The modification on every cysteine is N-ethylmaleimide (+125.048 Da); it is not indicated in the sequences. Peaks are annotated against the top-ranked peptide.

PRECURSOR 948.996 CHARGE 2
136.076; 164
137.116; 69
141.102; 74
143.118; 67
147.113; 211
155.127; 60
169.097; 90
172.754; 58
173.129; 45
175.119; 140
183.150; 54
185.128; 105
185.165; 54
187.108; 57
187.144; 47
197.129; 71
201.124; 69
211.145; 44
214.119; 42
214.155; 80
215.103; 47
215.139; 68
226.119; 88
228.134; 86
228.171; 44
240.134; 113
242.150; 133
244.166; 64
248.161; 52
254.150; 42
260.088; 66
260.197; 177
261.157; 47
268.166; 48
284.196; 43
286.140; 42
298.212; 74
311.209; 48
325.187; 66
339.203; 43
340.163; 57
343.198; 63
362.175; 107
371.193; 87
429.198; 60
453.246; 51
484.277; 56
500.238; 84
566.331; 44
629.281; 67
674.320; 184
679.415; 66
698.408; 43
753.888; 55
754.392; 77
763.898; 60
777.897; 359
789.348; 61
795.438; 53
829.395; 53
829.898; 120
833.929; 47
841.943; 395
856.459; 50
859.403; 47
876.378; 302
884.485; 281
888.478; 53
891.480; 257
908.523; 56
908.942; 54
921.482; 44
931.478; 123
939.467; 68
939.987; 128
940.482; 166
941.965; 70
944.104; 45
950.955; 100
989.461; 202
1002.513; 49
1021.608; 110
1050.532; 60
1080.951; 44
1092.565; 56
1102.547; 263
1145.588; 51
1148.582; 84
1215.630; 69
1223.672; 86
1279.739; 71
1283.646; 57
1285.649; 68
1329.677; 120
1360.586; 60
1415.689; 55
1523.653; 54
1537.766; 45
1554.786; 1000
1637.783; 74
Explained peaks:
ion	m/z
y1 +K	147.113
y2 +L	260.197
y5 +CGE	674.320
y6 +D	789.348
y7 +S	876.378
y8 +I	989.461
y9 +L	1102.547
y10 +L	1215.630
y11 +N	1329.677
y13 +PQ	1554.786
y13++	777.897
y14++ +K	841.943
y15++ +V	891.480
b2 +DV	215.103
b3 +K	343.198
b7	795.438
b8 +L	908.523
b9 +I	1021.608
b11 +SD	1223.672
b14 +CGE	1637.783
y13-NH3	1537.766
b3-H2O	325.187
a2	187.108
parent-H2O++	939.987
parent-NH3++	940.482
internal IS-CO	173.129
internal IS	201.124
internal PQ	226.119
internal NL	228.134
internal VK	228.171
internal PQN	340.163
internal PQNL	453.246
internal PQNLL	566.331
internal PQNLLI	679.415
Top hit: DVKPQNLLISDCGELK
Confidence: 99%
Formula: C82H137N21O28S; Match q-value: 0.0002; Residues whose order the peaks leave open: P4-Q5, C12-E14

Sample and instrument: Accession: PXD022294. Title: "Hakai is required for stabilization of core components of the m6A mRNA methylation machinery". The sample is from Drosophila melanogaster. Sample details: strain: S2R+; material: cells; silac mix: Hakai knockdown (heavy) vs lacZ control knockdown (light), forward. The peptides result from digestion with trypsin. Acquired on Q Exactive Plus with HCD.